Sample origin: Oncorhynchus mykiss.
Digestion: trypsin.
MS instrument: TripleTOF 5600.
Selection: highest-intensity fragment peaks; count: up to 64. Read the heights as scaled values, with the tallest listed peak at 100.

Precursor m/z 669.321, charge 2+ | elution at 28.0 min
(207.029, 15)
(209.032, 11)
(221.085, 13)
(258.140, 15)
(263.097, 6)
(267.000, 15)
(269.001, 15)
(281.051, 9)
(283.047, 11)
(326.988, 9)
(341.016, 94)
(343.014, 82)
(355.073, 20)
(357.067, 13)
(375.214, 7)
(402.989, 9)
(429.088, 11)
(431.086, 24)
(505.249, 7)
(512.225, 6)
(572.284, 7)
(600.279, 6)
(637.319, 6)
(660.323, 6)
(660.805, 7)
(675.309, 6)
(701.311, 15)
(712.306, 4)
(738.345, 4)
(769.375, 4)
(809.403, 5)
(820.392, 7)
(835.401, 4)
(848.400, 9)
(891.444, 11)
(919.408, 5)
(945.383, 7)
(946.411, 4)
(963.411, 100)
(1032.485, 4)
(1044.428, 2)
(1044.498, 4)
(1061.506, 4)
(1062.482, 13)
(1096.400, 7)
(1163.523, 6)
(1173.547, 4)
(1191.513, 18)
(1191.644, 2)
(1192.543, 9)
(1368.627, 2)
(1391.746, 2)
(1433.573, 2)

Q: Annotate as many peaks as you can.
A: y5 637.32 | y7 +AT 809.40 | b5 600.28 | b6 +T 701.31 | b7 +F 848.40 | b8 +D 963.41 | b9 +V 1062.48 | b10 +E 1191.51 | y2-H2O 258.14 | a7 820.39 | a10 1163.52 | prec-H2O++ 660.32 | prec-NH3++ 660.81

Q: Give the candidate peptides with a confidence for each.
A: ERENATFDVEK
Chance of being right: 98%